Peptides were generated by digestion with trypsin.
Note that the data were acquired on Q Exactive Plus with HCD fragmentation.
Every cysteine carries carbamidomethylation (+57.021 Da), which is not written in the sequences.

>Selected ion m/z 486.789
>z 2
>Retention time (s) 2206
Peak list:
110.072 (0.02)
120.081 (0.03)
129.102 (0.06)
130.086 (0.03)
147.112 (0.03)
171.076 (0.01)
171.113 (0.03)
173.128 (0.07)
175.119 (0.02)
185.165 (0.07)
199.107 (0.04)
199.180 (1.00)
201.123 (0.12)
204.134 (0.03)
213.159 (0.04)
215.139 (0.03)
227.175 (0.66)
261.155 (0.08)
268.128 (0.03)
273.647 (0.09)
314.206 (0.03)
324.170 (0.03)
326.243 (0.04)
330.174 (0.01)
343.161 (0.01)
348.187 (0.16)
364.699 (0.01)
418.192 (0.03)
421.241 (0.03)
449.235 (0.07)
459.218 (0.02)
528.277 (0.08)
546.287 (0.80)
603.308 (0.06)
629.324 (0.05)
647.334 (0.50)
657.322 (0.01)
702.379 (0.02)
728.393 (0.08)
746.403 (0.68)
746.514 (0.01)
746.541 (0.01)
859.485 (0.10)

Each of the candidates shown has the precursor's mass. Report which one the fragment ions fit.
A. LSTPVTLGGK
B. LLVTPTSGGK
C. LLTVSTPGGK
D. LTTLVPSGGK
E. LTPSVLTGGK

LLVTPTSGGK, candidate B.

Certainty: very high
Assigned peaks: 199.180 = a2, 546.287 = y6, 746.403 = y8, 227.175 = b2, 647.334 = y7, 348.187 = y4, 201.123 = VT internal, 859.485 = y9, 273.647 = y6(2+), 728.393 = y8-H2O, 528.277 = y6-H2O, 261.155 = y3, 185.165 = LV-CO internal, 173.128 = VT-CO internal, 449.235 = y5, 129.102 = y1-H2O, 629.324 = y7-H2O, 213.159 = LV internal, 326.243 = b3, 199.107 = TP internal, 204.134 = y2, 324.170 = y7(2+), 421.241 = y9-H2O(2+), 147.112 = y1, 130.086 = y1-NH3, 171.113 = TP-CO internal, 314.206 = LVT internal, 364.699 = y8-H2O(2+), 330.174 = y4-H2O, 343.161 = PTSG internal